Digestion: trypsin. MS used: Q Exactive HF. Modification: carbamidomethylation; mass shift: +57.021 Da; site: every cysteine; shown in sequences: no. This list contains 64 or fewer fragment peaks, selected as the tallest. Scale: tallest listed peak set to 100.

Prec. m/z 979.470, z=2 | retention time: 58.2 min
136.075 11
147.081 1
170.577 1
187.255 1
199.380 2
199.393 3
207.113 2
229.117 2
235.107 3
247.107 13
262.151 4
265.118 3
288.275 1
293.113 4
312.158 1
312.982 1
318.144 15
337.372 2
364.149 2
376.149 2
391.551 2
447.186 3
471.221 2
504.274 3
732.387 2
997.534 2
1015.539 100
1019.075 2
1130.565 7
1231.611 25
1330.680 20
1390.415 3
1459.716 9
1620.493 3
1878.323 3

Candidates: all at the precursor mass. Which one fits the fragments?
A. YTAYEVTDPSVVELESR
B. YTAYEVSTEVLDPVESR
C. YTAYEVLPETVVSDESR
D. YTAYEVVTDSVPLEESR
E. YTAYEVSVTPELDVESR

YTAYEVTDPSVVELESR, labeled A. b and y ions matched: 9 for A, 5 for B, 5 for C, 5 for D and 5 for E.

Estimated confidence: 99%
Labelled peaks:
- y9, 1015.539
- y11, 1231.611
- y12, 1330.680
- b3-H2O, 318.144
- b2-H2O, 247.107
- immonium Y, 136.075
- y13, 1459.716
- y10, 1130.565
- y2, 262.151
- int(YE), 293.113
- int(AY), 235.107
- b2, 265.118
- y4, 504.274
- int(AYE), 364.149
- y9-H2O, 997.534
- y6, 732.387
- int(AY-CO), 207.113
- int(EV), 229.117